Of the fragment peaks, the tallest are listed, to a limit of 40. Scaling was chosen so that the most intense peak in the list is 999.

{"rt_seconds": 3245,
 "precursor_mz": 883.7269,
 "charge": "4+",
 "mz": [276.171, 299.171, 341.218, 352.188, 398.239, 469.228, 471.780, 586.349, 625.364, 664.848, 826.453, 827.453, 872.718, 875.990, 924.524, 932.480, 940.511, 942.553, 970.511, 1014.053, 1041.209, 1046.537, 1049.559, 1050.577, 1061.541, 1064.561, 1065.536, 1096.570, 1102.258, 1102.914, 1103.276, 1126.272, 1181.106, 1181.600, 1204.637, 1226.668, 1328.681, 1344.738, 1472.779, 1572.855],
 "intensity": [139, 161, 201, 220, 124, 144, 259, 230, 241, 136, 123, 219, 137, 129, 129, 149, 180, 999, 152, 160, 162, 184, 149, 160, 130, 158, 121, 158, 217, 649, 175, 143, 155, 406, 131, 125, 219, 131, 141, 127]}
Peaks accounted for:
* 299.171 = int. IAN
* 341.218 = b3
* 398.239 = int. IANV
* 469.228 = int. PELE
* 471.780 = y8++
* 586.349 = y10++
* 625.364 = b6
* 942.553 = y8
* 1064.561 = y28+++
* 1102.258 = y29+++
* 1181.106 = b21++
* 1181.600 = b21++ isotope
* 1204.637 = y21++
* 1472.779 = y13
Best match: (cam)-VAIANVLKEEGFIEDFKVEGDTKPELELTLK (very low, 30%) / anything else (medium, 70%)
Precursor neutral mass: 3530.878 Da

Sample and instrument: Recorded for this sample: method: data-dependent acquisition. Digestion of the proteins employed trypsin. Peptides were fragmented with HCD.